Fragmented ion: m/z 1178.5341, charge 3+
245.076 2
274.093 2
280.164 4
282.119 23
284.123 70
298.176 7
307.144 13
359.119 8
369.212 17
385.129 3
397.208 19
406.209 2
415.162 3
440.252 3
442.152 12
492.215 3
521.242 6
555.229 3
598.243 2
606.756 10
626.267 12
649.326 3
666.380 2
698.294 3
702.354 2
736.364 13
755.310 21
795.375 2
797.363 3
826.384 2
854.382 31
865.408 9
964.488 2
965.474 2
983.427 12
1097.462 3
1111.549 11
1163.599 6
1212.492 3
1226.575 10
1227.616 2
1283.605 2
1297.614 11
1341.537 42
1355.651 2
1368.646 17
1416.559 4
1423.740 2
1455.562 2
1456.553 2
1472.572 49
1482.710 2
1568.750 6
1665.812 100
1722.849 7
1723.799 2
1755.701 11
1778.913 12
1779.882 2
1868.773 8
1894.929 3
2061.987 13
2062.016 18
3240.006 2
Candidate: SH(cam)C(cam)IAEVENDEMPADLPSLAADFVESKDVC(cam)K
How sure: 60%
Not ruled out: (cam)-SHC(cam)IAEVENDEMPADLPSLAADFVESKDVC(cam)K [30%]
Protein match: Albumin (ALB, P02768)
Position in protein: 311-341
Precursor neutral mass: 3532.580 Da
Labelled peaks (top candidate): [(245.076, "int(DE)"), (280.164, "int(LPS-18)"), (282.119, "b2"), (284.123, "int(PAD)"), (298.176, "int(LPS)"), (307.144, "y2"), (359.119, "int(END)"), (369.212, "int(PSLA)"), (397.208, "int(PADL)"), (406.209, "y3"), (415.162, "int(MPAD)"), (440.252, "int(PSLAA)"), (442.152, "b3"), (492.215, "b8^2"), (521.242, "y4"), (555.229, "b4"), (598.243, "b10-17^2"), (606.756, "b10^2"), (626.267, "b5"), (649.326, "y5"), (736.364, "y6"), (755.310, "b6"), (826.384, "a7"), (854.382, "b7"), (865.408, "y7"), (964.488, "y8"), (983.427, "b8"), (1097.462, "b9"), (1111.549, "y9"), (1212.492, "b10"), (1226.575, "y10"), (1297.614, "y11"), (1341.537, "b11"), (1368.646, "y12"), (1455.562, "b12-17"), (1456.553, "b12-17+i"), (1472.572, "b12"), (1568.750, "y14"), (1665.812, "y15"), (1723.799, "y30^2"), (1755.701, "b15"), (1778.913, "y16"), (1868.773, "b16"), (2062.016, "y19")]

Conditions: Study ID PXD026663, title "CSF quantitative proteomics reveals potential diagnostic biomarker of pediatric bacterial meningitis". The sample derives from Homo sapiens. Label-free proteomics of cerebrospinal fluid from children with bacterial meningitis, viral meningitis and non-infected hospital controls. The aim is to find proteins that distinguish bacterial meningitis from the other groups as diagnostic biomarkers. Sample conditions: material: cerebrospinal fluid. Digested with trypsin. The instrument used was Q Exactive. Charge deconvolution was applied to those fragments whose charge was readable.